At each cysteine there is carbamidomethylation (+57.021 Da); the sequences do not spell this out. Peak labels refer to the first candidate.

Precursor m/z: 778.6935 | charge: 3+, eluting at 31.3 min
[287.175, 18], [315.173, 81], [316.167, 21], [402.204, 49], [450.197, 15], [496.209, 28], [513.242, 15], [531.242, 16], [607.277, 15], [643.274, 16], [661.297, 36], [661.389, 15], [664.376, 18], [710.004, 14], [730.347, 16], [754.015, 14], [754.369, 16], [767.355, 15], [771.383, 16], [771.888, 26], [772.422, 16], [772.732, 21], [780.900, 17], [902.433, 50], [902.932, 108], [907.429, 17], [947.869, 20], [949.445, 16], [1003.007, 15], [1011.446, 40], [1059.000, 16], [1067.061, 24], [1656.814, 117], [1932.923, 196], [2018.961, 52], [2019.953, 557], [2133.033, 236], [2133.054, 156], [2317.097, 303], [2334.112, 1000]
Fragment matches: {"y14²⁺": 771.383, "y15 +D": 1656.814, "y16²⁺ +F": 902.433, "y17 +E": 1932.923, "y18 +S": 2019.953, "y19 +L": 2133.033, "b3 +SNL": 315.173, "b4 +S": 402.204, "b5 +E": 531.242, "y3-NH3": 316.167, "b5-H2O": 513.242, "b6-NH3": 661.297, "a3": 287.175, "precursor": 2334.112, "y14²⁺ iso1": 771.888}
ID: SNLSEFDDVQGHPGFDKQGTR 90%
PTMs: none | Calculated monoisotopic mass: 2333.0673 Da | Precursor mass error: -3.7 ppm | Cleavages seen: 6 of 20 | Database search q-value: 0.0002 | Neutral mass: 2333.059 Da | Residues whose order the peaks leave open: S1-N2, D8-R21

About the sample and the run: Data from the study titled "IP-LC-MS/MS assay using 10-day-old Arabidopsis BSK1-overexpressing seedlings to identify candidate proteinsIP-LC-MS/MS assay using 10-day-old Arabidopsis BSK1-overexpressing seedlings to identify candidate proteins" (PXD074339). organism=Arabidopsis thaliana. Sample conditions: material: seedlings; time: 10 days; extract: anti-GFP immunoprecipitation. Digestion: trypsin. Precursors were fragmented using CID; instrument: timsTOF Pro.